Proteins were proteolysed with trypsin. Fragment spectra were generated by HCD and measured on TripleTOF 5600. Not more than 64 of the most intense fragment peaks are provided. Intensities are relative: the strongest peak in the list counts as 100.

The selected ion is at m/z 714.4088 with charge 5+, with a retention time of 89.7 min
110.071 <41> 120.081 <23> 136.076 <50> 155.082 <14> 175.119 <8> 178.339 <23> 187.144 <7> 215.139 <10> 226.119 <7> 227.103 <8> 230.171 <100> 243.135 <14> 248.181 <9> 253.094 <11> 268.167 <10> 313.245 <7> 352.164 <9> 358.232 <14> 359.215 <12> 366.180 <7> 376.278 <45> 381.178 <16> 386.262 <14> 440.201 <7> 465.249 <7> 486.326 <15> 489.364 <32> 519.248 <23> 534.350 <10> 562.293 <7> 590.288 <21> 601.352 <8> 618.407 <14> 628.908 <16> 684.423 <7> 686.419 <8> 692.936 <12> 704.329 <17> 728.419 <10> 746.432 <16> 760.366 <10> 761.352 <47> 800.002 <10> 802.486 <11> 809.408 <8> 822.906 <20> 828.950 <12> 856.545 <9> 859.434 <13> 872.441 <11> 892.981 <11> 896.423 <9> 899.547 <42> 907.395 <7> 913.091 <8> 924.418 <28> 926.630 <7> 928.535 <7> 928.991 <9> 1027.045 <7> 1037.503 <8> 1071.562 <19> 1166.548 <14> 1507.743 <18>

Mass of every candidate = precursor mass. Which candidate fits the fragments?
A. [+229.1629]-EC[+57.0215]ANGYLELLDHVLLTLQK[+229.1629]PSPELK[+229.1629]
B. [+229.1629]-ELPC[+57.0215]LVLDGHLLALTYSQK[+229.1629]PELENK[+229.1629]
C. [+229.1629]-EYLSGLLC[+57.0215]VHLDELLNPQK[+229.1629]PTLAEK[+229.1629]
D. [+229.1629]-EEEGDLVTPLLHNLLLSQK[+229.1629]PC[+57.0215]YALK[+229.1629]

Best fit: A
Matches among the b and y ions: 23 for A, 2 for B, 2 for C and 3 for D.

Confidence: 0.99
Fragment annotation: 110.071: imm. H | 136.076: imm. Y | 187.144: LT-CO internal | 215.139: LT internal | 227.103: PE internal | 230.171: whole tag | 243.135: LE internal | 253.094: DH internal | 352.164: DHV internal | 358.232: y4²⁺ | 359.215: b1 | 366.180: LDH internal | 376.278: y1 | 465.249: LDHV internal | 486.326: QK[+229.1629] internal | 489.364: y2 | 519.248: b2 | 562.293: a3 | 590.288: b3 | 618.407: y3 | 628.908: y7²⁺ | 684.423: y8-NH3²⁺ | 692.936: y8²⁺ | 704.329: b4 | 761.352: b5 | 800.002: y10²⁺ | 802.486: y5 | 822.906: b12²⁺ | 856.545: y11²⁺ | 872.441: b13²⁺ | 896.423: a6 | 899.547: y6 | 907.395: b6-NH3 | 913.091: y12²⁺ | 924.418: b6 | 928.991: b14²⁺ | 1027.045: b16-H2O²⁺ | 1037.503: b7 | 1166.548: b8 | 1507.743: b11
Another precursor seems to contribute: [+229.1629]-LQQELDDLVVDLDNQR, charge 3, m/z 714.71; its peaks: 175.119: y1 | 728.419: b4 | 760.366: y6 | 859.434: y7 | 1071.562: b7